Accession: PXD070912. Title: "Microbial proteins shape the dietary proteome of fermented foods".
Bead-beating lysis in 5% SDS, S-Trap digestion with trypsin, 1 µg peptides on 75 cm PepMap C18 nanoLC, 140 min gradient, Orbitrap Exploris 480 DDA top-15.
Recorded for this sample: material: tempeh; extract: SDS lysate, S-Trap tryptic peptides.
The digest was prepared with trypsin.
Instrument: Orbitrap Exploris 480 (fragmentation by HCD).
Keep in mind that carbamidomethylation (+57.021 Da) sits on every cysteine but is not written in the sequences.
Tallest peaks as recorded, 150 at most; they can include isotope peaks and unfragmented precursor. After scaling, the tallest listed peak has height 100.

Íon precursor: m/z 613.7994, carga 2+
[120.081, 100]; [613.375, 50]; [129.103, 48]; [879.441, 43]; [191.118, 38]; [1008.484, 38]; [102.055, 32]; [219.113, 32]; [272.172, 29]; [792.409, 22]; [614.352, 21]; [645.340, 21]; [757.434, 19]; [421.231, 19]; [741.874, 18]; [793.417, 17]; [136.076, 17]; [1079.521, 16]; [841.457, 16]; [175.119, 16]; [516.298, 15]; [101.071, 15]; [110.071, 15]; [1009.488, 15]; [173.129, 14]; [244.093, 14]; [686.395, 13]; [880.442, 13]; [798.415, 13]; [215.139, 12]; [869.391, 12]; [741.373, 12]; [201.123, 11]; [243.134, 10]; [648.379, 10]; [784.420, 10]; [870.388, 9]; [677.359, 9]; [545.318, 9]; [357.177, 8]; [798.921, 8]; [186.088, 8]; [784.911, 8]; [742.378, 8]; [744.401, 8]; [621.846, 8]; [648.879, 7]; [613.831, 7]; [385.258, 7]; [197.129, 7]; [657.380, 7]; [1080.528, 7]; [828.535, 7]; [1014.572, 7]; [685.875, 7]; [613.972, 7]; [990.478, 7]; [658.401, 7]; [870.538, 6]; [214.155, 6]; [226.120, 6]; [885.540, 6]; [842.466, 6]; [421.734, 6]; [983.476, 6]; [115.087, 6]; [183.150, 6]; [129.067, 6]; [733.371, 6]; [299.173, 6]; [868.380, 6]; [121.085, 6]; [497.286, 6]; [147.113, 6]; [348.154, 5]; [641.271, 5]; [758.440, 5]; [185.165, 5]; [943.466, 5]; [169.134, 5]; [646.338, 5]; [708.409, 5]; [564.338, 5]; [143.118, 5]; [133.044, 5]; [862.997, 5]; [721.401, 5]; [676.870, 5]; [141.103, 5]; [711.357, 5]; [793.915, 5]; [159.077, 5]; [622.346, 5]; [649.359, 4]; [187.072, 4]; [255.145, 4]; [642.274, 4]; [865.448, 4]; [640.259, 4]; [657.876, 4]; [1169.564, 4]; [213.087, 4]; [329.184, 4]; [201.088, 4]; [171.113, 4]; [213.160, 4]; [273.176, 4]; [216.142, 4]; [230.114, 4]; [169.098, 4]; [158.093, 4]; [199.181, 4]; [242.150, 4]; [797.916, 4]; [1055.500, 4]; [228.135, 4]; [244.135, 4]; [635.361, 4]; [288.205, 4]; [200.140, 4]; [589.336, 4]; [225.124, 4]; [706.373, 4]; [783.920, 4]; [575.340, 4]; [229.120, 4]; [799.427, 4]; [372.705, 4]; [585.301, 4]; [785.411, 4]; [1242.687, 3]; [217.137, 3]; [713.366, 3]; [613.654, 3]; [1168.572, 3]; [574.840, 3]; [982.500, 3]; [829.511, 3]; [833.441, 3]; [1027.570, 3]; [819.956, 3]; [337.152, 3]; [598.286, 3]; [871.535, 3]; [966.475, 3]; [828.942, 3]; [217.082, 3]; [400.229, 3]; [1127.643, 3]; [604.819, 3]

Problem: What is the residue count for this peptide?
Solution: It contains 10 residues.

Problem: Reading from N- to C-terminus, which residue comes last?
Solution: Arginine (R)

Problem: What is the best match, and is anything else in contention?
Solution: FAESFEMIPR
Confidence: very strong

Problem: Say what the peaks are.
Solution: 102.06 immonium E | 120.08 immonium F | 121.09 immonium F 13C | 158.09 y1-17 | 175.12 y1 | 191.12 a2 | 219.11 b2 | 255.15 y2-17 | 272.17 y2 | 273.18 y2 13C | 348.15 b3 | 385.26 y3 | 516.30 y4 | 645.34 y5 | 646.34 y5 13C | 792.41 y6 | 793.42 y6 13C | 879.44 y7 | 880.44 y7 13C | 990.48 y8-18 | 1008.48 y8 | 1009.49 y8 13C | 1079.52 y9 | 1080.53 y9 13C
Further peaks fit a co-eluting peptide: QIQKQVKELAFPAGSAQDIENLIKNQR [z=5] - 242.15 b2 | 545.32 y4 | 658.40 y5 | 1014.57 y8 | 1242.69 y10